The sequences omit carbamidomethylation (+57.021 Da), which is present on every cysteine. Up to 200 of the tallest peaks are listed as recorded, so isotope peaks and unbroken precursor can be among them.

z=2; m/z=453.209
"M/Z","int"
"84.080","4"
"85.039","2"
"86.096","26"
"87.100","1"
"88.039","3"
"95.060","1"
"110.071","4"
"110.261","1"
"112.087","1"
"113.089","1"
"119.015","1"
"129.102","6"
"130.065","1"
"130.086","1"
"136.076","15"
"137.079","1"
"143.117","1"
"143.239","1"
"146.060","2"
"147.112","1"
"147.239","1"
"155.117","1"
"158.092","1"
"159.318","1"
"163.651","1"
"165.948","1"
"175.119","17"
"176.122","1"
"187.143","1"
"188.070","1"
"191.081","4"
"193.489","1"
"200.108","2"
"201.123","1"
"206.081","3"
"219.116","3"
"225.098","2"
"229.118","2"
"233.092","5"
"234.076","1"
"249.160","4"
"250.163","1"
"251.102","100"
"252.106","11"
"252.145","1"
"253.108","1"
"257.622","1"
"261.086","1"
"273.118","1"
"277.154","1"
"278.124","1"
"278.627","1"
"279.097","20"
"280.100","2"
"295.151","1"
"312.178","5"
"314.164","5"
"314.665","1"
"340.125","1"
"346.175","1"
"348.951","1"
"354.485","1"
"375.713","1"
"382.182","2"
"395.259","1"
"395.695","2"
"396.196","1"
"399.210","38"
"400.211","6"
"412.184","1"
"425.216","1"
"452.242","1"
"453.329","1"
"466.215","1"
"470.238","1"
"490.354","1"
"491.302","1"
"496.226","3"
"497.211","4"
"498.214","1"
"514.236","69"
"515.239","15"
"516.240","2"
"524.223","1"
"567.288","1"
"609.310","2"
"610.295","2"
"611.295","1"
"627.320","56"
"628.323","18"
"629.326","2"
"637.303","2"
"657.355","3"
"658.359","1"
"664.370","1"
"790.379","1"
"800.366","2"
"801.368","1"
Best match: DYIDSHR
Assignment confidence: near certain, 99%
Also possible: nothing close
Mods: none; Share of listed intensity explained: 87%; Bonds covered: 6 of 6; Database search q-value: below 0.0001; Protein: Cytidylate kinase (cmk, A0A2M8TQ94); Residues: 186-192; Species: Prevotella intermedia; Measured neutral mass: 904.403 Da
Labelled peaks:
175.119 y1
312.178 y2
399.210 y3
514.236 y4
257.622 y4^2
627.320 y5
314.164 y5^2
790.379 y6
395.695 y6^2
279.097 b2
158.092 y1-NH3
295.151 y2-NH3
382.182 y3-NH3
496.226 y4-H2O
497.211 y4-NH3
609.310 y5-H2O
610.295 y5-NH3
261.086 b2-H2O
88.039 a1
251.102 a2
201.123 int. ID-CO
225.098 int. SH
229.118 int. ID
249.160 int. YI-CO
277.154 int. YI
340.125 int. DSH
86.096 imm. L/I
110.071 imm. H
112.087 imm. R-NH3
136.076 imm. Y
87.100 imm. L/I 13C
137.079 imm. Y 13C
176.122 y1 13C
250.163 int. YI-CO 13C
252.106 a2 13C
253.108 a2 13C2
280.100 b2 13C
314.665 y5^2 13C
396.196 y6^2 13C
400.211 y3 13C
498.214 y4-NH3 13C
515.239 y4 13C
516.240 y4 13C2
611.295 y5-NH3 13C
628.323 y5 13C
629.326 y5 13C2

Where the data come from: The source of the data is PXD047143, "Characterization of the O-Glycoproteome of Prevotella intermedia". The sample was obtained from Prevotella intermedia ATCC 25611 = DSM 20706. Recorded for this sample: strain: ATCC 25611. For digestion, trypsin was used. The spectra were recorded on Orbitrap Fusion Lumos.